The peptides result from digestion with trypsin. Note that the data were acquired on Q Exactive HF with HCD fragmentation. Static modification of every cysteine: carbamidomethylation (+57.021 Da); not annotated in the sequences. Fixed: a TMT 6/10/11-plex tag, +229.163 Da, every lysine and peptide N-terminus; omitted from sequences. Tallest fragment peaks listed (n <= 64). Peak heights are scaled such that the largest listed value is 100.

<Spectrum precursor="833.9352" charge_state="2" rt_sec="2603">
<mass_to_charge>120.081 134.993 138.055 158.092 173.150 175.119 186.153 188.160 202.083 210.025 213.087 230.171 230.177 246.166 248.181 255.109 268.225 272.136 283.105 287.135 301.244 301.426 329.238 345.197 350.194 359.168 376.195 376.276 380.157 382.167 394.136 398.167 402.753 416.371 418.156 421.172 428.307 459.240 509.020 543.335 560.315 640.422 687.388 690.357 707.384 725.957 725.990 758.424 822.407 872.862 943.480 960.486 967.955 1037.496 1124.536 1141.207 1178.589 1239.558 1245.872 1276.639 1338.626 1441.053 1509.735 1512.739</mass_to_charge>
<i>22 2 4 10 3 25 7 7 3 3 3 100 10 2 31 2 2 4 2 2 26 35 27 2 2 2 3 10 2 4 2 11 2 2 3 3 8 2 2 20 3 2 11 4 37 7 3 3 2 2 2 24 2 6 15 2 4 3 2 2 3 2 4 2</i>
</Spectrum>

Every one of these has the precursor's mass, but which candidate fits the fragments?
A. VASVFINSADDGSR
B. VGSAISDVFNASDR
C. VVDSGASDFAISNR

VVDSGASDFAISNR, listed as C. How many b and y ions does each candidate match? 3 for A, 3 for B and 16 for C.

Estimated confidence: 99%
Marked peaks: intact tag (230.171), y6+ (707.384), b1+ (329.238), a1+ (301.244), y1+ (175.119), b8+ (960.486), immonium F (120.081), b3+ (543.335), y11+ (1124.536), b5+ (687.388), y1-NH3+ (158.092), b2+ (428.307), y10+ (1037.496), y2-NH3+ (272.136), y6-NH3+ (690.357), b10+ (1178.589), y3+ (376.195), y13+ (1338.626), y12+ (1239.558), SN internal (202.083), y5+ (560.315), b6+ (758.424), ASDF internal (421.172), y3-NH3+ (359.168), y7+ (822.407)